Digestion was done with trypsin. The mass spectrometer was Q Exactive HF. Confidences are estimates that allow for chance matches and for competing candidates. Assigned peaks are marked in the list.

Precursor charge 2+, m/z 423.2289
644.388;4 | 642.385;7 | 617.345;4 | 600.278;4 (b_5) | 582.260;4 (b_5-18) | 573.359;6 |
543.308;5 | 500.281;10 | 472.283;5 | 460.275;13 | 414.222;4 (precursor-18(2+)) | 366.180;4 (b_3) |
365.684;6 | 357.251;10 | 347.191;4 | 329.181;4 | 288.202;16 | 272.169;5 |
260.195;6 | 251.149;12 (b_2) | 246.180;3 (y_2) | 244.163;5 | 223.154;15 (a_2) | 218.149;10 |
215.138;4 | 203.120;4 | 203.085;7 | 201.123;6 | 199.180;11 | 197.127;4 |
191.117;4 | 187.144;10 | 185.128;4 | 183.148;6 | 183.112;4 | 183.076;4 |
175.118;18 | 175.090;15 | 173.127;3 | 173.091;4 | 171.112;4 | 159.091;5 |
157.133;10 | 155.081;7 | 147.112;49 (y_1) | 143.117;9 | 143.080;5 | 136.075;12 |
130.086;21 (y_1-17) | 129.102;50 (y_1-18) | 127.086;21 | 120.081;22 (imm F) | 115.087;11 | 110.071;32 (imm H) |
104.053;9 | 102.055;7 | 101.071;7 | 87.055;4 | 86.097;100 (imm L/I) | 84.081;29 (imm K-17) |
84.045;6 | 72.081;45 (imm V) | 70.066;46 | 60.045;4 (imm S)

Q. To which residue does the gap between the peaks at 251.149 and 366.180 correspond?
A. Gap of 115.031 observed, consistent with residue mass 115.027 for aspartate (D).

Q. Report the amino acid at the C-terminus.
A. The residue is lysine (K).

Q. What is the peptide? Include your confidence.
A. {"HIDFSVK": "95%"}